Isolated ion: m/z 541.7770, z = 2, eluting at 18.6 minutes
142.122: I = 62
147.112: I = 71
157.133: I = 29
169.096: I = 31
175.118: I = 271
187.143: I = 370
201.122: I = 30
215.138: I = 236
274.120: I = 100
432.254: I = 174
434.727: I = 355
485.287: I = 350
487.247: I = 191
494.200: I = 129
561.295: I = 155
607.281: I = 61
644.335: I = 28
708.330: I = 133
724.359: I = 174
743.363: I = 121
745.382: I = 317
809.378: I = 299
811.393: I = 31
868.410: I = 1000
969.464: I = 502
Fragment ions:
y1: 175.118
a2: 187.143
b2: 215.138
y4: 432.254
y5: 561.295
y6: 724.359
y7: 811.393
y8: 868.410
y9: 969.464
Candidates: {"ITGSYEVSAR": "firm"}
Monoisotopic mass: 1081.5404 Da; Mass error: -0.9 ppm; Explained intensity: 56%; Bonds covered: 7 of 9; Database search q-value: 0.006; Order not shown by the fragments: V7-A9

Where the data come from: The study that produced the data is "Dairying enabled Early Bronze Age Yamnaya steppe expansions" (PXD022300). Recorded for this sample: organism: Homo sapiens; material: dental calculus (ancient). The sample was digested using trypsin. Tandem mass spectra were obtained on Q Exactive HF.